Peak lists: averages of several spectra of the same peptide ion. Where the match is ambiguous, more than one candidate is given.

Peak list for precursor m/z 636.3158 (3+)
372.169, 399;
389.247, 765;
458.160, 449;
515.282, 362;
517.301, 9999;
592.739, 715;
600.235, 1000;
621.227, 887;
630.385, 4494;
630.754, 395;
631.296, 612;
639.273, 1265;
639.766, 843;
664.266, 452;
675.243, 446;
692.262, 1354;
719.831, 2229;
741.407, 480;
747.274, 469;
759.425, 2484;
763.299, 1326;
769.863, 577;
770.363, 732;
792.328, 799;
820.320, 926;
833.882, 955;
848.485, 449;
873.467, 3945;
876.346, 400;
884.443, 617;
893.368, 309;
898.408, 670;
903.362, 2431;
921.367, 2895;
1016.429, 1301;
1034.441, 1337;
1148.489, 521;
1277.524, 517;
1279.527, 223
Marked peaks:
- 389.247: y3
- 517.301: y5
- 630.385: y6
- 759.425: y7
- 873.467: y8
- 621.227: b5
- 692.262: b6
- 763.299: b7
- 820.320: b8
- 921.367: b9
- 1034.441: b10
- 1148.489: b11
- 1277.524: b12
- 741.407: y7-H2O
- 675.243: b6-NH3
- 903.362: b9-H2O
- 1016.429: b10-H2O
- 664.266: a6
- 792.328: a8
- 893.368: a9
- 458.160: internal-PMND
- 600.235: internal-PMNDAA
Ranking:
1) YPMNDAAGTINEIGATIR (confident)
Monoisotopic mass: 1905.9255 Da
Cleavages seen: 10 of 17
Order not shown by the fragments: Y1-D5, G14-A15, T16-R18

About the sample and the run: This one is from Zea mays. Which fragmentation method? CID.